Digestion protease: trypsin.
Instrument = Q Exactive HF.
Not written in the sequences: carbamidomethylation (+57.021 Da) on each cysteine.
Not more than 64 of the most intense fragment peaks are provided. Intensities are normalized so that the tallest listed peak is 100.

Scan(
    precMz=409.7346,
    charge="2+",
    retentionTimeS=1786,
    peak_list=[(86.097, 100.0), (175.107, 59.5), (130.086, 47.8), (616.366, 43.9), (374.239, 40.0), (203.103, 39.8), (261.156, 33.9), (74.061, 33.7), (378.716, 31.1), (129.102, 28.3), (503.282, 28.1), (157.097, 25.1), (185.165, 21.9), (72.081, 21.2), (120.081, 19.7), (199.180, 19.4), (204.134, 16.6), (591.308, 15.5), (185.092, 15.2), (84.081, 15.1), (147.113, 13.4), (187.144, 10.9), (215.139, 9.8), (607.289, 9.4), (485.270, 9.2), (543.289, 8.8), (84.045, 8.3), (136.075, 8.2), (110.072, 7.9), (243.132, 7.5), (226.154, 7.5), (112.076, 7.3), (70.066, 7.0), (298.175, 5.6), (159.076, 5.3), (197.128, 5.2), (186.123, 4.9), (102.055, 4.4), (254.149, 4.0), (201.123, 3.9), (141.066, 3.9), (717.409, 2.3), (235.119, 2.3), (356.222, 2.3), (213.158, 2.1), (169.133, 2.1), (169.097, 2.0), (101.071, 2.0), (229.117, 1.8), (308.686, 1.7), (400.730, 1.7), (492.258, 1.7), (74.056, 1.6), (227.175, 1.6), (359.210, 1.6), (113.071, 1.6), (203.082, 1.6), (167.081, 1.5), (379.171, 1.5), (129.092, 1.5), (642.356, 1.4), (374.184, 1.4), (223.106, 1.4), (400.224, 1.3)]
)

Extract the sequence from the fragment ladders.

With a charge of 2+, the precursor at m/z 409.7346 amounts to 817.455 Da as a neutral molecule.

y fragments, read from the C-terminus, starting with one water and one proton (19.018):
y1 147.113: +128.095 = K
y2 204.134: +57.021 = G
y3 261.156: +57.022 = G
y4 374.239: +113.083 = L/I
y5 503.282: +129.043 = E
y6 616.366: +113.084 = L/I
y7 717.409: +101.043 = T
Last y -> MH+ (whole peptide): 101.05 = T

The match is the peptide TTLELGGK. Its calculated mass is 817.455 Da. The ladders do not distinguish L from I.

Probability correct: 99%
Ion assignments: 74.061 a1 | 84.045 immonium E-H2O | 84.081 immonium K-NH3 | 86.097 immonium L/I | 102.055 immonium E | 129.102 y1-H2O | 130.086 y1-NH3 | 147.113 y1 | 175.107 a2 | 185.092 b2-H2O | 186.123 y2-H2O | 187.144 int(TL-CO) | 197.128 int(TL-H2O) | 203.103 b2 | 204.134 y2 | 215.139 int(TL) | 243.132 int(LE) | 261.156 y3 | 298.175 b3-H2O | 308.686 y6++ | 359.210 y7++ | 374.239 y4 | 400.730 p-H2O++ | 485.270 y5-H2O | 503.282 y5 | 616.366 y6 | 717.409 y7